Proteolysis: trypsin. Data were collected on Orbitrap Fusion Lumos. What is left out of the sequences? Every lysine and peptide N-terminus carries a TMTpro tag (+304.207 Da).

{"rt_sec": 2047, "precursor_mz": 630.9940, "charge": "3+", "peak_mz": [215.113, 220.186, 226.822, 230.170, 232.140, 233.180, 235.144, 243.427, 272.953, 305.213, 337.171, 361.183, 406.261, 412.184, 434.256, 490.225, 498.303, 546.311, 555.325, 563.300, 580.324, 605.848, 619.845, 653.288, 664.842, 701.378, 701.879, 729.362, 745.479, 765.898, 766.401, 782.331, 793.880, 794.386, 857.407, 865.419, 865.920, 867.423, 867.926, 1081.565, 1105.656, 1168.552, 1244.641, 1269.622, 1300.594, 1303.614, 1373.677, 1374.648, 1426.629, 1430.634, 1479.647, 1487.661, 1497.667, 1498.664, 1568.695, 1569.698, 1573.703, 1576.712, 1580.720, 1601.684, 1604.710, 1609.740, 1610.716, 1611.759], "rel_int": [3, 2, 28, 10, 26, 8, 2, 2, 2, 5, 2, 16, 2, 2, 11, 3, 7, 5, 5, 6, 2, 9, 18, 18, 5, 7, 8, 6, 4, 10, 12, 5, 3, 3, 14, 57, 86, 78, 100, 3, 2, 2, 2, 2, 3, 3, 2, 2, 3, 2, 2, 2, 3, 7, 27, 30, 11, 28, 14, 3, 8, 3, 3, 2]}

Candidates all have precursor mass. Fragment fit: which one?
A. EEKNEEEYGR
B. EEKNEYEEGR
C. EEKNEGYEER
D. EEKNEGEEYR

Answer: B
For the b and y ions, the match counts are 10 for A, 14 for B, 9 for C and 9 for D.

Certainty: confident
Peak assignments: y2-NH3+ (215.113), y2+ (232.140), tag ion (305.213), y3+ (361.183), a1+ (406.261), b1+ (434.256), y4+ (490.225), b3++ (498.303), b4++ (555.325), b2+ (563.300), b5++ (619.845), y5+ (653.288), y8++ (664.842), b6++ (701.378), b6++ M+1 (701.879), y9++ (729.362), b7++ (765.898), b7++ M+1 (766.401), y6+ (782.331)